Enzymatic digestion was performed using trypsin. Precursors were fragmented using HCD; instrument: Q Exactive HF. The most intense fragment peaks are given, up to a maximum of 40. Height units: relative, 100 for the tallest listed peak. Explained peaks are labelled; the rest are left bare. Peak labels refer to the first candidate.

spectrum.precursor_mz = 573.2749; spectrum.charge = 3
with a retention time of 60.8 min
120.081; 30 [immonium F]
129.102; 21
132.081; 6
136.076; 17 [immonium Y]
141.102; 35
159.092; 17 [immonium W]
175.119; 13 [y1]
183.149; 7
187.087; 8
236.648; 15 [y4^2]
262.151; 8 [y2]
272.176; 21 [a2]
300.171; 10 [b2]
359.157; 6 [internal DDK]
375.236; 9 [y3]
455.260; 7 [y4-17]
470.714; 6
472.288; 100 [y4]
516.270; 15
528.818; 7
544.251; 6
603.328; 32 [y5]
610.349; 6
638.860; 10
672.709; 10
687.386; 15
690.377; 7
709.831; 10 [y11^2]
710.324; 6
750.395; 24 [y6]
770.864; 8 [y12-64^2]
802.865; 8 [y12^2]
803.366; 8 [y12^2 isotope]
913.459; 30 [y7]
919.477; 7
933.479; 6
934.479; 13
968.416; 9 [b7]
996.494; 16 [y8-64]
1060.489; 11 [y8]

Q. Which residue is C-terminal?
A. Arginine (R)

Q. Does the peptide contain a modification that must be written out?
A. Yes; oxidation on M6.

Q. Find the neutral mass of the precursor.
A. The calculation (m/z − 1.00728) × 3 returns 1716.803 Da.

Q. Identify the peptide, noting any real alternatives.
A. IWDDKM(+15.99)YFMPLSR (very strong, 99%)

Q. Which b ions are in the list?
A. b2 and b7.

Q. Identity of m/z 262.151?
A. m/z 262.151 represents y2, namely the last 2 residues (SR), charge 1+.